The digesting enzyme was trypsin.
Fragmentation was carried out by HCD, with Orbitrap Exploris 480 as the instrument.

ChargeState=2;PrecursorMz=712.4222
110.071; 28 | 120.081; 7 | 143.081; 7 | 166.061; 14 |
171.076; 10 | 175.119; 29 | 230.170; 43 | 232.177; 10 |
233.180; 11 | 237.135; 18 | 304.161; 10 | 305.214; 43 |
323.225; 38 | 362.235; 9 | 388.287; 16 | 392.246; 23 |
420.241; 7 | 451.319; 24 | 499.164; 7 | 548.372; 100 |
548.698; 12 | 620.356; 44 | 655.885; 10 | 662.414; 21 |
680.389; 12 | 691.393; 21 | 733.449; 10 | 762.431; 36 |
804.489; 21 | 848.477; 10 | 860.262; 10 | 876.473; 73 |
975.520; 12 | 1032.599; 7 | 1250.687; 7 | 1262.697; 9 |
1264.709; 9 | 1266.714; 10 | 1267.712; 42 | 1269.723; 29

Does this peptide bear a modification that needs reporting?
Yes, this peptide carries a TMTpro tag on the N-terminus and a TMTpro tag on K8.

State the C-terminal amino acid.
K (lysine).

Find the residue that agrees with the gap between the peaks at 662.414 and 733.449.
Gap 71.035: alanine (A), residue mass 71.037.

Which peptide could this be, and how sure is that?
#1 (tmtpro)-SLDAANPK(tmtpro) (0.99)

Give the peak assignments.
143.081 (AA internal), 305.214 (whole tag), 392.246 (b1), 451.319 (y1), 548.372 (y2), 620.356 (b3), 662.414 (y3), 691.393 (b4), 733.449 (y4), 762.431 (b5), 804.489 (y5), 848.477 (a6), 876.473 (b6), 1032.599 (y7)